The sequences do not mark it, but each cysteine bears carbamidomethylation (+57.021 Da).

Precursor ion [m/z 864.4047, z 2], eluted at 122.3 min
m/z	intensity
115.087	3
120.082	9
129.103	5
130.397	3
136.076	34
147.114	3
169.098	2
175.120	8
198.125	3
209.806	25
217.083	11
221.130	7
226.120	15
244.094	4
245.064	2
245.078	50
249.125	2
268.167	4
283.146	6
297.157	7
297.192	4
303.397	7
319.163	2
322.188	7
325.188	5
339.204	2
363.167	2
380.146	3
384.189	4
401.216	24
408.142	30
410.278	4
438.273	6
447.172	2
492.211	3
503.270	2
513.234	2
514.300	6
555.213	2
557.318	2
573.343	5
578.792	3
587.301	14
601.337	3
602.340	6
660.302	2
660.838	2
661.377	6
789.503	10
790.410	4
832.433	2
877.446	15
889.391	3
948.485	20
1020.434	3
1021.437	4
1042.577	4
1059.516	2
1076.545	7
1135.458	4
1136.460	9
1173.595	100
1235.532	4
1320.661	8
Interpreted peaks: 175.120 [y1 +R] | 401.216 [y3 +PE] | 514.300 [y4 +L] | 661.377 [y5 +F] | 790.410 [y6 +E] | 877.446 [y7 +S] | 948.485 [y8 +A] | 1076.545 [y9 +Q] | 1173.595 [y10 +P] | 587.301 [y10++] | 1320.661 [y11 +F] | 660.838 [y11++] | 245.078 [b2 +DE] | 408.142 [b3 +Y] | 555.213 [b4 +F] | 384.189 [y3-NH3] | 1059.516 [y9-NH3] | 578.792 [y10-NH3++] | 217.083 [a2] | 380.146 [a3] | 198.125 [int. PQ-CO] | 226.120 [int. PQ] | 297.157 [int. PQA] | 513.234 [int. PQASE] | 660.302 [int. PQASEF] | 120.082 [imm. F] | 136.076 [imm. Y]
Proposed peptide: DEYFPQASEFLPER
ID confidence: 99%
Chemical formula: C79H110N18O26; Theoretical neutral mass: 1726.7839 Da; Precursor error: +6.4 ppm; Bonds covered: 11 of 13; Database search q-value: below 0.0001; Protein match: Probable cytochrome P450 12a4, mitochondrial (Cyp12a4, Q9VE00); Species: Drosophila melanogaster; Residues the ladder does not order: D1-E2, P12-E13

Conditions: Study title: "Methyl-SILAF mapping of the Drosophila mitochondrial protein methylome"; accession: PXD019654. Species sampled: Drosophila melanogaster. Digestion was done with trypsin. Fragment ions were generated by HCD.